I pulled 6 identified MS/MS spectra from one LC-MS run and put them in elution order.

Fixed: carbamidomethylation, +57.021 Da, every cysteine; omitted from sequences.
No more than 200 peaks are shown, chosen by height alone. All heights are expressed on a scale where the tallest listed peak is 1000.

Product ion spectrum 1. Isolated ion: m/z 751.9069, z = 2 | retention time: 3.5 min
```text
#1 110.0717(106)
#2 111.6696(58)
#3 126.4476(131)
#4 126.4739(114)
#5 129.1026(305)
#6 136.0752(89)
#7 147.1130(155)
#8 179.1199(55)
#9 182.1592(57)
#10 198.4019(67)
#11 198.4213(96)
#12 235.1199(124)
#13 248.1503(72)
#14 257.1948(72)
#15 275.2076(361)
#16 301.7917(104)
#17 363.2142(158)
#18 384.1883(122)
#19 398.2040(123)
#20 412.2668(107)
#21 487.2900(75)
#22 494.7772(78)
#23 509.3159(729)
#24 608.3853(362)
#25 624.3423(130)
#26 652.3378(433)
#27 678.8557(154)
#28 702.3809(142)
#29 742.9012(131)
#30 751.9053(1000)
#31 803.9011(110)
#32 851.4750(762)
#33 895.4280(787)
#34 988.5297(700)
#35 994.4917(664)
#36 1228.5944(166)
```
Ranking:
1) VSGGTLHGADVPHKK - high, 99%
Modifications: none; Formula: C65H107N21O20; Explained intensity: 87%
Annotated peaks:
precursor(2+)	751.9053
b10	895.4280
y8	851.4750
y4	509.3159
y9	988.5297
b11	994.4917
b7	652.3378
y5	608.3853
y2	275.2076
y1-H2O	129.1026
b13	1228.5944
internal-PHK	363.2142
y1	147.1130
b14(2+)	678.8557
y14(2+)	702.3809
precursor-H2O(2+)	742.9012
a7	624.3423
internal-PH	235.1199
b5-H2O	384.1883
y3	412.2668
imm H	110.0717
y9(2+)	494.7772
y2-H2O	257.1948

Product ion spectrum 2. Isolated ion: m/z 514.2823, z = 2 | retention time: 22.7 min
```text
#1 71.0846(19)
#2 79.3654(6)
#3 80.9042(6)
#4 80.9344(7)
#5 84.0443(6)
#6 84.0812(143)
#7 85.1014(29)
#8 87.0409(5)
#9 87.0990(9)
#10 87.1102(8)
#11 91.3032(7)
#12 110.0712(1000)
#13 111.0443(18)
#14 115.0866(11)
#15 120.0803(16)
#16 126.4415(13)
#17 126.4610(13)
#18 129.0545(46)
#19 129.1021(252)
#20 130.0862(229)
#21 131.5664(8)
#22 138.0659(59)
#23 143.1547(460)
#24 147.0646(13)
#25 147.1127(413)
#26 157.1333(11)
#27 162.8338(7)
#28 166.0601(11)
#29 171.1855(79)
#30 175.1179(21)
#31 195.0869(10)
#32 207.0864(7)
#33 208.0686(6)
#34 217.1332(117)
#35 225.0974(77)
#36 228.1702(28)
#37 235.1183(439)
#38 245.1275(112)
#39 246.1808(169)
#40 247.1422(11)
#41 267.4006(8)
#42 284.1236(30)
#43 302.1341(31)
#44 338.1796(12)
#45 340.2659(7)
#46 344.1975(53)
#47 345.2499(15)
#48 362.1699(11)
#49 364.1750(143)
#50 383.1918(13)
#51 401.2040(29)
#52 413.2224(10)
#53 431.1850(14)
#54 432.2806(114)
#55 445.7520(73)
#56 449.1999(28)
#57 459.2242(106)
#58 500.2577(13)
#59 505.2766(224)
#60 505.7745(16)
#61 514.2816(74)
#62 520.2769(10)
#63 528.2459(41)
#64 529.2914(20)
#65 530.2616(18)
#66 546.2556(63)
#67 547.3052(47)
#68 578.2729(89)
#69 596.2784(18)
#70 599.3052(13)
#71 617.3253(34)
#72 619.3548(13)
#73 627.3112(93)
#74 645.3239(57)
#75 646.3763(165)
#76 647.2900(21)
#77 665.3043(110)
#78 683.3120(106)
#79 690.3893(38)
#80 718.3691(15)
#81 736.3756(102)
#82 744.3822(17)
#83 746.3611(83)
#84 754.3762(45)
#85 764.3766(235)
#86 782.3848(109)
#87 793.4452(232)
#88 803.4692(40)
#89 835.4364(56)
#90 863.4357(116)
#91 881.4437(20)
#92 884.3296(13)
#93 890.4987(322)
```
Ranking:
1) HPFVDSVVK - high, 99%
Modifications: none; Formula: C48H74N12O13; Explained intensity: 77%
Annotated peaks:
imm H	110.0712
b2	235.1183
y1	147.1127
y8	890.4987
y1-H2O	129.1021
b7-H2O	764.3766
y7	793.4452
y1-NH3	130.0862
precursor-H2O(2+)	505.2766
y2	246.1808
y6	646.3763
imm K-NH3	84.0812
b3-H2O	364.1750
internal-PF-CO	217.1332
b8-H2O	863.4357
y4	432.2806
internal-PF	245.1275
b6-H2O	665.3043
b7	782.3848
internal-PFVD	459.2242
b6	683.3120
b5-H2O	578.2729
precursor(2+)	514.2816
y8(2+)	445.7520
internal-PFVDS	546.2556
internal-PFVDSV	645.3239
internal-PFV	344.1975
y5	547.3052
internal-VDS	302.1341
internal-VDS-H2O	284.1236
internal-VDSV	401.2040
internal-FVDS	449.1999
y2-H2O	228.1702
y5-H2O	529.2914
b8	881.4437
b5	596.2784
imm F	120.0803
precursor-H2O(2+)+i	505.7745
y3	345.2499
internal-FVD	362.1699
internal-FV	247.1422

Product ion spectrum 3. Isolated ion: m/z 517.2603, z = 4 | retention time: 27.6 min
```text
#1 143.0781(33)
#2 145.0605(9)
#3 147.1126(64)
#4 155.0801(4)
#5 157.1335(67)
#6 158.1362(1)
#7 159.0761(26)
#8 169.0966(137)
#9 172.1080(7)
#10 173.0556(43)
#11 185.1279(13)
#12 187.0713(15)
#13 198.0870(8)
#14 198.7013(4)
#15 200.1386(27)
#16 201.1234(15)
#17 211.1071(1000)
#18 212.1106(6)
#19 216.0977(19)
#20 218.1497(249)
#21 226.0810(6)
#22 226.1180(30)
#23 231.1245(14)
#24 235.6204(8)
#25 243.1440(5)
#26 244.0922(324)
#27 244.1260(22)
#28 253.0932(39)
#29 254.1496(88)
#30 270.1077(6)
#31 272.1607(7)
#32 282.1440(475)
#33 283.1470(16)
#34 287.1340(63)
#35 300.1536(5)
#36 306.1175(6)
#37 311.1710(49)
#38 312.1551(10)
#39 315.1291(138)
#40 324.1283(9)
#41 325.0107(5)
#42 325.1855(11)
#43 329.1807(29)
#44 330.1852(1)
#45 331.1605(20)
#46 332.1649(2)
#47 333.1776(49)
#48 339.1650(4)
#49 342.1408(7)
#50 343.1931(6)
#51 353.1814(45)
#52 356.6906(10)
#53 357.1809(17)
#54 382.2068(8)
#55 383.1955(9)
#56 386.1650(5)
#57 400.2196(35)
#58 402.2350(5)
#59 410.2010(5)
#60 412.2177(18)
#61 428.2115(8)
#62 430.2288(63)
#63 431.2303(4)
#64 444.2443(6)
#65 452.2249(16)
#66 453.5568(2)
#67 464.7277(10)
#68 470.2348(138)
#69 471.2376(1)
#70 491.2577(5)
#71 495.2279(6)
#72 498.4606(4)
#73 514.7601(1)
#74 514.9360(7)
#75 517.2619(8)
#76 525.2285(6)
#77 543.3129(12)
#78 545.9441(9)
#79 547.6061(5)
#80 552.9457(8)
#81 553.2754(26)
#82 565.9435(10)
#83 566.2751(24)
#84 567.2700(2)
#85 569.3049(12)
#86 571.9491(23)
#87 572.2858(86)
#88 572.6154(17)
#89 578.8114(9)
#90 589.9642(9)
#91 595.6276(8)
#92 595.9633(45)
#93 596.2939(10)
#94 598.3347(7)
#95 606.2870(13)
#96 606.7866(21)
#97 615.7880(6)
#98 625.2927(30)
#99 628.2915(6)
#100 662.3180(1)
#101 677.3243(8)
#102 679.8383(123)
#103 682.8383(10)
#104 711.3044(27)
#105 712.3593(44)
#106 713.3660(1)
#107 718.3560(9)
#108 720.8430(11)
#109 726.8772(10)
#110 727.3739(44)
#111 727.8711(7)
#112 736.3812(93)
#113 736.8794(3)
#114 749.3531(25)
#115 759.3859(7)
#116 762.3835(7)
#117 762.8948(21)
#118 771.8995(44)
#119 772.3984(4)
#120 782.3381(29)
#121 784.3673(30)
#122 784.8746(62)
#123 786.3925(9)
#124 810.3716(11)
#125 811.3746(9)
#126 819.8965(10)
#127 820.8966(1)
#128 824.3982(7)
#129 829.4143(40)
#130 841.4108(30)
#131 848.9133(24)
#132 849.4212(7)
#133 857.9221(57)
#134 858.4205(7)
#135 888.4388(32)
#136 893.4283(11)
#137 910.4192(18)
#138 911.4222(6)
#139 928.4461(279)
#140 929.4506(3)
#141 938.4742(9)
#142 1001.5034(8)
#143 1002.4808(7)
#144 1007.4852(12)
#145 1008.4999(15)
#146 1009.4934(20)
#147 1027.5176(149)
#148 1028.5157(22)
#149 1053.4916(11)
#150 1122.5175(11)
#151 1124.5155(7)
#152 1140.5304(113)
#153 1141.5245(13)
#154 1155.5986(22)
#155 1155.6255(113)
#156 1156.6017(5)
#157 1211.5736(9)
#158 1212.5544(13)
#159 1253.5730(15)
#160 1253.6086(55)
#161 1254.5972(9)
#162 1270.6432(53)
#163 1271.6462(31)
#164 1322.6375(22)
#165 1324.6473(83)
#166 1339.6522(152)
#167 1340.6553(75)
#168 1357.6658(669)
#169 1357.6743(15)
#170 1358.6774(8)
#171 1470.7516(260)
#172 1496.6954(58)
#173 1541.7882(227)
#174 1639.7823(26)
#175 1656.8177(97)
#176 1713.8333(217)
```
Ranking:
1) GVSPSPSGTASTTSASAATVTTK - fairly high, 90%
Modifications: none; Formula: C84H144N24O36; Explained intensity: 10%
Annotated peaks:
b11	928.4461
y17	1541.7882
y1	147.1126
a5	400.2196
b10	841.4108
b3-H2O	226.1180
b3	244.1260
b11-H2O	910.4192
y18(2+)	819.8965
b5	428.2115
precursor(4+)	517.2619
y17-H2O(2+)	762.3835
b11-H2O+i	911.4222
b5-H2O	410.2010
b11+i	929.4506

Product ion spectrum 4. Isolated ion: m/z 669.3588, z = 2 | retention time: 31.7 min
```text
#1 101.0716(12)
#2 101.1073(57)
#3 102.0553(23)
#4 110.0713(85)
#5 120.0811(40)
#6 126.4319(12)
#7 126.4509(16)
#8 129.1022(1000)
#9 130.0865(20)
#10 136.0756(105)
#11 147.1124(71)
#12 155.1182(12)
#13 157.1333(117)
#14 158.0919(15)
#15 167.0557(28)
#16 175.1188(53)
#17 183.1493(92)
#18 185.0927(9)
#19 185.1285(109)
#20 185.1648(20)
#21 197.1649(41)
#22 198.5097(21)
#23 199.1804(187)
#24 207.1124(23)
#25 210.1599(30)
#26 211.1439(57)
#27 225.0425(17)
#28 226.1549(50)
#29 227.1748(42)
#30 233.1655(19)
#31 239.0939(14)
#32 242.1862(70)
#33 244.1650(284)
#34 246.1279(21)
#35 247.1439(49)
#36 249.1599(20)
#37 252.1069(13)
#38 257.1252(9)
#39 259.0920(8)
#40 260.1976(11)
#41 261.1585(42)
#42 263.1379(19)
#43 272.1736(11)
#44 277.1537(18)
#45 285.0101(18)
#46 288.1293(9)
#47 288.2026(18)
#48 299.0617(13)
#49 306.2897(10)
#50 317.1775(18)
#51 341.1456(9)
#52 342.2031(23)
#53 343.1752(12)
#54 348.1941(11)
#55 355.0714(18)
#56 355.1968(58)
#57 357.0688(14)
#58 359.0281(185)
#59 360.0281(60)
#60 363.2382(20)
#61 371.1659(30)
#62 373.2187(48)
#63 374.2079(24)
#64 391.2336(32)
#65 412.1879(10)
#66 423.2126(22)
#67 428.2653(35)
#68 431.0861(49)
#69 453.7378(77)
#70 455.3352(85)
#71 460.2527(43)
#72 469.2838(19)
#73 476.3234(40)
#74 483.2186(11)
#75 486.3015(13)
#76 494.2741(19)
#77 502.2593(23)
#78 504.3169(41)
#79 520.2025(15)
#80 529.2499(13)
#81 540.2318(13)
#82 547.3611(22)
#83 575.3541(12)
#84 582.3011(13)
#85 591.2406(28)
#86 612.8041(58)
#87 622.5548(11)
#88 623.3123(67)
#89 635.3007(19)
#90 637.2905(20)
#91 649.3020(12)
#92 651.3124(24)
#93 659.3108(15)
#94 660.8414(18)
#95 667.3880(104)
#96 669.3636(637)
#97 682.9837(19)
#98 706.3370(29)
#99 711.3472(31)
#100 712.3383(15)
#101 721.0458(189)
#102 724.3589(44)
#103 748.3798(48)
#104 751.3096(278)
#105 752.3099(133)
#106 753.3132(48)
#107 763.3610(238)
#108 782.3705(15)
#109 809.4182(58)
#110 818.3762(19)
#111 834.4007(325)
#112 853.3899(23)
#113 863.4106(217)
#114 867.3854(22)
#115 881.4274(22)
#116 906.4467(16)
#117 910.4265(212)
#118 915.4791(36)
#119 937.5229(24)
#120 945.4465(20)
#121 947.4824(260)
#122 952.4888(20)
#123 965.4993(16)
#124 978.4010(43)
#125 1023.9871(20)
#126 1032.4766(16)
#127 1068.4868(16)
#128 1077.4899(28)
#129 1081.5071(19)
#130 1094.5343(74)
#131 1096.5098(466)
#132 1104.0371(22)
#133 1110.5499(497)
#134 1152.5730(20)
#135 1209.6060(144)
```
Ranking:
1) KVYLAGGFEEPK - high, 99%
Modifications: none; Formula: C63H96N14O18; Explained intensity: 41%
Annotated peaks:
y1-H2O	129.1022
y10	1110.5499
y8	834.4007
y2	244.1650
y9	947.4824
y7	763.3610
y11	1209.6060
imm Y	136.0756
b10	1094.5343
y1	147.1124
y3-H2O	355.1968
a1	101.1073
b2-NH3	211.1439
y2-H2O	226.1549
b3-H2O	373.2187
b4	504.3169
a4	476.3234
imm F	120.0811
b3	391.2336
b2-H2O	210.1599
y6	706.3370
b3-NH3	374.2079
imm E	102.0553
y4	502.2593
a5	547.3611
a3	363.2382
y1-NH3	130.0865
precursor-NH3(2+)	660.8414
b9	965.4993
b4-H2O	486.3015
b5	575.3541
internal-YLA	348.1941
Looks chimeric with: LKWGETEYVGR [z=2] - y1 175.1188, b2 242.1862, b3 428.2653, y4 494.2741, y5 623.3123, y6 724.3589, y8 910.4265, y9 1096.5098

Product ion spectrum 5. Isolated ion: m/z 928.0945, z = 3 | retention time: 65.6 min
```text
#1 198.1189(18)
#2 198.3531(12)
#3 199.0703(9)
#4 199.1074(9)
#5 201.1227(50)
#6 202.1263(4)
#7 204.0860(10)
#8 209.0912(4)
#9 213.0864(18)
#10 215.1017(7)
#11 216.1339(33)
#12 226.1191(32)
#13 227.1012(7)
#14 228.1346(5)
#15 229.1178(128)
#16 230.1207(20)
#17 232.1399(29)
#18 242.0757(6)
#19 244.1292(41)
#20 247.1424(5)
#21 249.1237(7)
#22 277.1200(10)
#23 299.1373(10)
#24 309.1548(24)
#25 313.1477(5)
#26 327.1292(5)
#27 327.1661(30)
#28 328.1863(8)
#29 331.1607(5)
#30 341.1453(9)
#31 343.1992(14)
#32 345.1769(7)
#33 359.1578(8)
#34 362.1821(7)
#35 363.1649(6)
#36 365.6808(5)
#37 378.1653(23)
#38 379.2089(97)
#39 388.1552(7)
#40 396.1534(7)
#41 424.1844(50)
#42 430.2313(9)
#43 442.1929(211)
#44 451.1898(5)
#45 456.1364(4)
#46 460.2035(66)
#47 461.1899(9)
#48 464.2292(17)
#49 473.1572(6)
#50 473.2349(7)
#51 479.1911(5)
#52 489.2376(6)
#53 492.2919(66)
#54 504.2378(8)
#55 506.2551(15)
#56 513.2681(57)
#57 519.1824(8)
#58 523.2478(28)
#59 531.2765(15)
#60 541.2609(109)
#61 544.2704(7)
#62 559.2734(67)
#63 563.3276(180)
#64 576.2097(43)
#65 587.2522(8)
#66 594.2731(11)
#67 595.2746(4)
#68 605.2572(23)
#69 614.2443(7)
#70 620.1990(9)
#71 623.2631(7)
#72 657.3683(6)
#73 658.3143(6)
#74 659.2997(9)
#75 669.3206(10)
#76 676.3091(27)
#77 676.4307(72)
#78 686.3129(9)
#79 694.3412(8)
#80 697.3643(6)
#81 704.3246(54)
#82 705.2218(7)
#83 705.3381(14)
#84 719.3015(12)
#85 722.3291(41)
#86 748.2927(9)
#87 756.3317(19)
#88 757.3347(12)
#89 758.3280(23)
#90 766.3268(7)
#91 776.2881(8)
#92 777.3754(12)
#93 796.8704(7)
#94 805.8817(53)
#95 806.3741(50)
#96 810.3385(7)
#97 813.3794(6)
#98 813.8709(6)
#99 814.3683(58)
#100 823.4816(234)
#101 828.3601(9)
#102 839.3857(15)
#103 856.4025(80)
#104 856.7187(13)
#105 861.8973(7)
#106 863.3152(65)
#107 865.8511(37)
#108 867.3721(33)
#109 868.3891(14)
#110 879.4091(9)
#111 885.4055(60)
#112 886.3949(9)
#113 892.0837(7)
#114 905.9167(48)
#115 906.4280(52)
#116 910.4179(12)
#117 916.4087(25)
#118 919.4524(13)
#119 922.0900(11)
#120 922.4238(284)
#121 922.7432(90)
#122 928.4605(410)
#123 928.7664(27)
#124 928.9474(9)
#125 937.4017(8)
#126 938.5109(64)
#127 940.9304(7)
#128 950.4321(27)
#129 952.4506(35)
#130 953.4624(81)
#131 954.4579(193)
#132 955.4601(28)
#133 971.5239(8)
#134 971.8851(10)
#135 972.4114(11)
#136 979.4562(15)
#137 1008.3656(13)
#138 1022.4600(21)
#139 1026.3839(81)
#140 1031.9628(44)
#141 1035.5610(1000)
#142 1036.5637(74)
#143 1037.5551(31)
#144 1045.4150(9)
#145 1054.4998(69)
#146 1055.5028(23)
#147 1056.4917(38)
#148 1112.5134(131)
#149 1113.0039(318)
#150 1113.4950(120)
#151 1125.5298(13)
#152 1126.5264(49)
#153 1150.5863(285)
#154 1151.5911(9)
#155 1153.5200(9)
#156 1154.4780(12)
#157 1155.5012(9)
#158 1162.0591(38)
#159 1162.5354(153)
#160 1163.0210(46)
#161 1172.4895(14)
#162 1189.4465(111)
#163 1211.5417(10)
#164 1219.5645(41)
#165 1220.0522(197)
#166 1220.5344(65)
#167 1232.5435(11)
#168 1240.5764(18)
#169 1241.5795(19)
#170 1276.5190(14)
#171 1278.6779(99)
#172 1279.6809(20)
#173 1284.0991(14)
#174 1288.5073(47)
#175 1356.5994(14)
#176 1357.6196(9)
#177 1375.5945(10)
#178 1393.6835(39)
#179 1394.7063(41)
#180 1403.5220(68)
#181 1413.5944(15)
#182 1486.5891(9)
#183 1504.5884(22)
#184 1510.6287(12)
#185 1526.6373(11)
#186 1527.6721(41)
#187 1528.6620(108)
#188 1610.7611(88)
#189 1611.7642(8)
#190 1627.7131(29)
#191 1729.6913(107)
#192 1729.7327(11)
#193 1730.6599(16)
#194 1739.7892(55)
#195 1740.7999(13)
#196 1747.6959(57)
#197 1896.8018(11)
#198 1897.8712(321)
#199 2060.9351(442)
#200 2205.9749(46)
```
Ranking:
1) ESKDVYYSAEGCDKDPDFIAIFGR - high, 99%
Modifications: only the fixed ones; Formula: C123H180N30O42S; Explained intensity: 54%
Annotated peaks:
y9	1035.5610
y18	2060.9351
y17	1897.8712
y10	1150.5863
precursor-NH3(3+)	922.4238
y7	823.4816
b4-H2O	442.1929
y5	563.3276
y19(2+)	1112.5134
b5-H2O	541.2609
b15-H2O	1729.6913
y11	1278.6779
y3	379.2089
y14	1610.7611
y9+i	1036.5637
b5	559.2734
b4	460.2035
y4	492.2919
y8	938.5109
b7	885.4055
b15	1747.6959
y15	1739.7892
b6-H2O	704.3246
y14(2+)	805.8817
y16(2+)	905.9167
y19-H2O	2205.9749
y21(2+)	1219.5645
internal-KD	244.1292
b6	722.3291
y12	1393.6835
b15-NH3(2+)	865.8511
b7-H2O	867.3721
internal-SK	216.1339
b3-H2O	327.1661
y2	232.1399
internal-DVY	378.1653
b13	1504.5884
y18-NH3(2+)	1022.4600
y11+i	1279.6809
internal-DP	213.0864
b15-NH3	1730.6599
a5	531.2765
b10	1172.4895
internal-KDV	343.1992
y15+i	1740.7999
b10-H2O	1154.4780
y13(2+)	777.3754
b8	972.4114
precursor-H2O(3+)	922.0900
b17-NH3(2+)	971.8851
b11-H2O	1211.5417
internal-SKDV	430.2313
b2-H2O	199.0703
y10+i	1151.5911
b13-H2O	1486.5891
b10-NH3	1155.5012
b18-NH3(2+)	1045.4150
y20-NH3(2+)	1153.5200
internal-CDKD	519.1824
a6	694.3412
internal-DKD	359.1578
y14+i	1611.7642
y3-NH3	362.1821
y17-NH3(2+)	940.9304
b3	345.1769
internal-DV	215.1017
y14-H2O(2+)	796.8704
y15-NH3(2+)	861.8973
internal-PDFI	473.2349
y12(2+)	697.3643
internal-SKD-H2O	313.1477
internal-SKD	331.1607

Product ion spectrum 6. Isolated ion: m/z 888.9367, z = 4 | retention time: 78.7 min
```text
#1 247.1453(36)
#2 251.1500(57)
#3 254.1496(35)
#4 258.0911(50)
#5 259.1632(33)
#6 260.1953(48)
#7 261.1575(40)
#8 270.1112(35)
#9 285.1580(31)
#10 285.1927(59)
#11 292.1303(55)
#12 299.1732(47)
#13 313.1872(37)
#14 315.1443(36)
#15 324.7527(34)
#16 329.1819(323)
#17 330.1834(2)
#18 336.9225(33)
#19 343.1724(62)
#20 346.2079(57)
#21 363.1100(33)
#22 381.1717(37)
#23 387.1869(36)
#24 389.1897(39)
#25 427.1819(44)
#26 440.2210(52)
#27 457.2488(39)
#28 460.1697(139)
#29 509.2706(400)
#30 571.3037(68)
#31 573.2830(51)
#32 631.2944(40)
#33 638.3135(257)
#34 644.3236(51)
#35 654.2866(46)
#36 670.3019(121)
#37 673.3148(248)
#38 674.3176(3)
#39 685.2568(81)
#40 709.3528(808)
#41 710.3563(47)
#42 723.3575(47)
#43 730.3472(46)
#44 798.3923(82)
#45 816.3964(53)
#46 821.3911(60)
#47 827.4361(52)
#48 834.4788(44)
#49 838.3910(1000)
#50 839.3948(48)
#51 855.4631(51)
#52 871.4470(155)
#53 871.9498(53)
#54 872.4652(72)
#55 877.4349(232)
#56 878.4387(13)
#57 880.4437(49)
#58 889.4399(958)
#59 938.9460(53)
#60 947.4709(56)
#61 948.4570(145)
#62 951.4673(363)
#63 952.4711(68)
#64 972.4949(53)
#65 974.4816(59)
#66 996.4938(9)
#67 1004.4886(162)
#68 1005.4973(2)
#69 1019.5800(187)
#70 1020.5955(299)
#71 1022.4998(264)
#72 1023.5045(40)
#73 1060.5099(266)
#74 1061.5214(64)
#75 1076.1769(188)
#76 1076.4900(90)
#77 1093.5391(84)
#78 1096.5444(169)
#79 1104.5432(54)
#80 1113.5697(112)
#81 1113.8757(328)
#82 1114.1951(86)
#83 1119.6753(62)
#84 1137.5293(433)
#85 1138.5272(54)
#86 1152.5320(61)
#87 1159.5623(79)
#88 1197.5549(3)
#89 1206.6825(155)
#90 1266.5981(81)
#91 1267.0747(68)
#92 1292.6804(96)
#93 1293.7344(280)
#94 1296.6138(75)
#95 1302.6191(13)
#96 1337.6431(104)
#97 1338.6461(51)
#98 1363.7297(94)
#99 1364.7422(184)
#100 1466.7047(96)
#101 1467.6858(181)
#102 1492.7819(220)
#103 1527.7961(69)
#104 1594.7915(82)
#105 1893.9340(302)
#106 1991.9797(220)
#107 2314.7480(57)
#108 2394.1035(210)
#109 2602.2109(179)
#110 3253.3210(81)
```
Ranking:
1) SQLSDAAGSKDVADSEVANLKESLDALEAEYQAK - high, 99%
Modifications: none; Formula: C149H242N40O60; Explained intensity: 44%
Annotated peaks:
y7	838.3910
y6	709.3528
y10	1137.5293
y4	509.2706
y8	951.4673
b3	329.1819
b11	1060.5099
y9	1022.4998
y5	638.3135
b7	673.3148
y28-NH3(2+)	1467.6858
b26	2602.2109
y9-H2O	1004.4886
y12	1337.6431
y13	1466.7047
y14	1594.7915
b12	1159.5623
y8+i	952.4711
b11+i	1061.5214
y3	346.2079
internal-YQ	292.1303
y10+i	1138.5272
y20(2+)	1104.5432
y12+i	1338.6461
y7+i	839.3948
internal-ANL	299.1732
y6+i	710.3563
b8	730.3472
y9+i	1023.5045
internal-LSDA	387.1869
b7+i	674.3176
b3+i	330.1834
y9-H2O+i	1005.4973

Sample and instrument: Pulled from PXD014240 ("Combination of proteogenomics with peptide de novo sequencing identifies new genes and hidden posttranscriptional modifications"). The specimen is from Sordaria macrospora. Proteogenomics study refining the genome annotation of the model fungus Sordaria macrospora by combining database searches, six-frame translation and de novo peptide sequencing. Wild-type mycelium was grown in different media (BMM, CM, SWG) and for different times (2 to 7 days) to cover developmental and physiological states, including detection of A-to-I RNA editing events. Experimental condition: strain: R19027 (wild type); genotype: wild type; genome: PRJNA391581; material: mycelium; time: 7 days; medium: BMM liquid medium; method: trypsin digestion, pH 8. The enzyme used for digestion was trypsin.